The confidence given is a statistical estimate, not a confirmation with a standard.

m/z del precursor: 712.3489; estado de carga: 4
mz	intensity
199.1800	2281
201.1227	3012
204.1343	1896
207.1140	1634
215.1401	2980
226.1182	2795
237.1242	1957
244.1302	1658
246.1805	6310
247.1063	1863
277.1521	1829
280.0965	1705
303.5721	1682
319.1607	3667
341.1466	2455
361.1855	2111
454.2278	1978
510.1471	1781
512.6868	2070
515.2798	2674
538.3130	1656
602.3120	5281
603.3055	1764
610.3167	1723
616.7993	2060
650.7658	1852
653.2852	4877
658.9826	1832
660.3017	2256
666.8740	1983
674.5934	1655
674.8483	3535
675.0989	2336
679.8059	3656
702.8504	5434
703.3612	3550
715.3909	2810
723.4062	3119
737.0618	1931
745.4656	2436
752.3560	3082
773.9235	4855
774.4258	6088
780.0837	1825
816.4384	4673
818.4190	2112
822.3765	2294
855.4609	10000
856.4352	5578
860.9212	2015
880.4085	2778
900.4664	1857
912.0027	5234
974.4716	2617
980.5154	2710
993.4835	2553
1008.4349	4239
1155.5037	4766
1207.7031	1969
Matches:
- C(triox)KDDEFTHLYTLIVRPNNTYEVK | 0.40
- none of these | 0.60
Precursor neutral mass: 2845.366 Da
Peak annotations:
mz,ion
246.1805,y2 +VK
610.3167,y10 2+
666.8740,y11 2+ +I
723.4062,y12 2+ +L
773.9235,y13 2+ +T
855.4609,y14 2+ +Y
912.0027,y15 2+ +L
856.4352,y21 3+
674.5934,y22 4+ +K
280.0965,b2 +C(triox)K
510.1471,b4 +DD
512.6868,b8 2+
650.7658,b10 2+ +LY
674.8483,y22 4+ isotope
675.0989,y22 4+ 2nd isotope
774.4258,y13 2+ isotope

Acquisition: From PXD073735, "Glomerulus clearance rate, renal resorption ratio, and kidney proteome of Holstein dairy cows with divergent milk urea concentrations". The origin of the sample is Bos taurus. The sample: strain: German Holstein; material: kidney cortex and medulla; medium: total mixed ration, 15% crude protein. Proteolysis: trypsin. Recorded on Q Exactive HF.